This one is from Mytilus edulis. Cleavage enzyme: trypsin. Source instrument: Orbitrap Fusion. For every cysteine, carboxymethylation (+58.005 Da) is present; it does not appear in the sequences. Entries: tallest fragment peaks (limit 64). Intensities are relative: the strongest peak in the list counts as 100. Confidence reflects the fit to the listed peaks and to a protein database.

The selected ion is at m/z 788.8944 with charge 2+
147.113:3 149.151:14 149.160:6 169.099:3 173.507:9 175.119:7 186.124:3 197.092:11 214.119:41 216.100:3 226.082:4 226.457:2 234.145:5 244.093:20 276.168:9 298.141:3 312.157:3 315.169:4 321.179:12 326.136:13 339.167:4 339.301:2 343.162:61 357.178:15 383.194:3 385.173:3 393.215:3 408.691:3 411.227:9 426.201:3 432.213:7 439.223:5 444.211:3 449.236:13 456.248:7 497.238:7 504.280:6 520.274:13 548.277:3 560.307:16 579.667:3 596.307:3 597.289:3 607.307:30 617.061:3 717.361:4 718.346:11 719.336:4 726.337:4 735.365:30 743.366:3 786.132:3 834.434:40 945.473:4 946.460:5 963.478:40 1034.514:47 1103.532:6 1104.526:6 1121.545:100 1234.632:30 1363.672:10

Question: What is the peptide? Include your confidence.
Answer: VNELSAEVQSAQSSK
Probability correct: 99%

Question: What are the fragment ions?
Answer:
  147.113 y1
  186.124 a2
  197.092 b2-NH3
  214.119 b2
  216.100 internal-QS
  226.082 internal-NE-H2O
  234.145 y2
  244.093 internal-NE
  315.169 a3
  321.179 y3
  326.136 b3-NH3
  339.167 internal-NEL-H2O
  343.162 b3
  357.178 internal-NEL
  432.213 y4-NH3
  439.223 b4-NH3
  444.211 internal-NELS
  449.236 y4
  456.248 b4
  520.274 y5
  596.307 b6-H2O
  597.289 b6-NH3
  607.307 y6
  717.361 y7-H2O
  718.346 y7-NH3
  726.337 b7-NH3
  735.365 y7
  743.366 b7
  834.434 y8
  945.473 y9-H2O
  963.478 y9
  1034.514 y10
  1103.532 y11-H2O
  1104.526 y11-NH3
  1121.545 y11
  1234.632 y12
  1363.672 y13

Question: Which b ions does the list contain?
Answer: b2, b3, b4 and b7.

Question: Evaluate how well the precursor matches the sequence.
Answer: Referenced to the computed m/z of 788.8943, the error is +0.1 ppm.

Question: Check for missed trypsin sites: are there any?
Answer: No, none.